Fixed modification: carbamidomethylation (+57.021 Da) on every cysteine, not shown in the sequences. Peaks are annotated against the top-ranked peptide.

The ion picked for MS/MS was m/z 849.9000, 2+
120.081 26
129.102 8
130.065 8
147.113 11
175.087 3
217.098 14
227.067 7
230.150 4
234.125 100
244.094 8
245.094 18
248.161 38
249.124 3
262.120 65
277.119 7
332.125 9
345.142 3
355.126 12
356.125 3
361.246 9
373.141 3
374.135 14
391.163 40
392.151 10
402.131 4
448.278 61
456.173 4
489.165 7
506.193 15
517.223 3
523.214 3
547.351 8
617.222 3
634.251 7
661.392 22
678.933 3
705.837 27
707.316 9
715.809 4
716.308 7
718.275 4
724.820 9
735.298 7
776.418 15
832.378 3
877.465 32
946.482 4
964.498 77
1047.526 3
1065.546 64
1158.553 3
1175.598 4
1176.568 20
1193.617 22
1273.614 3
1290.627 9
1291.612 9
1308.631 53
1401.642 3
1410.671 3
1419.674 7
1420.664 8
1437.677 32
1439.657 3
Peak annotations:
* 147.113 = y1
* 248.161 = y2
* 361.246 = y3
* 448.278 = y4
* 547.351 = y5
* 661.392 = y6
* 776.418 = y7
* 877.465 = y8
* 964.498 = y9
* 1065.546 = y10
* 1308.631 = y12
* 1437.677 = y13
* 262.120 = b2
* 391.163 = b3
* 506.193 = b4
* 634.251 = b5
* 735.298 = b6
* 129.102 = y1-18
* 230.150 = y2-18
* 946.482 = y9-18
* 1047.526 = y10-18
* 1175.598 = y11-18
* 1290.627 = y12-18
* 1291.612 = y12-17
* 1419.674 = y13-18
* 245.094 = b2-17
* 374.135 = b3-17
* 489.165 = b4-17
* 617.222 = b5-17
* 718.275 = b6-17
* 234.125 = a2
* 244.094 = int DQ
* 249.124 = int FE-28
* 277.119 = int FE
* 345.142 = int DQT
* 120.081 = F immonium
Sequence: NFEDQTSTDNVSITK - 99%
Modifications: none; Molecular formula: C70H111N19O30; Theoretical neutral mass: 1697.7744 Da; Mass error: +6.5 ppm; Species: Homo sapiens; Residues the ladder does not order: N1-F2

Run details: The sample originates from Homo sapiens. The peptide ions were fragmented by HCD.